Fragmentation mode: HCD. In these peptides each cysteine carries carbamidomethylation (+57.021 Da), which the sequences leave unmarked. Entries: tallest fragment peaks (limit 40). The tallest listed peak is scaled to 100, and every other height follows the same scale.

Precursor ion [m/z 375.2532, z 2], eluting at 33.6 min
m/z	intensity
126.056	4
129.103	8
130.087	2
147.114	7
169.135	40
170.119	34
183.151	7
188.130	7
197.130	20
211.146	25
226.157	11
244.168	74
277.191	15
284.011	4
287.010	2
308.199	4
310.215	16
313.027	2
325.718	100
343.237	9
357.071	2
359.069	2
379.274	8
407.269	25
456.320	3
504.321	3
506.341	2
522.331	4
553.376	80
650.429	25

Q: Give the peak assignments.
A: 129.103 [y1-H2O], 130.087 [y1-NH3], 147.114 [y1], 169.135 [a2], 183.151 [PL-CO internal], 197.130 [b2], 211.146 [PL internal], 226.157 [y2-H2O], 244.168 [y2], 277.191 [y5++], 308.199 [PPL internal], 310.215 [PLV internal], 325.718 [y6++], 343.237 [y3], 379.274 [a4], 407.269 [b4], 456.320 [y4], 504.321 [PPLVP internal], 506.341 [b5], 553.376 [y5], 650.429 [y6]

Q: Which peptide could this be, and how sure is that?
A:
- VPPLVPK (firm, 99%)

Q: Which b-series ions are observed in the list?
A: b2, b4 and b5.

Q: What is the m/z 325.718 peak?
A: At m/z 325.718: y6++, corresponding to the last 6 residues (PPLVPK), charge 2+.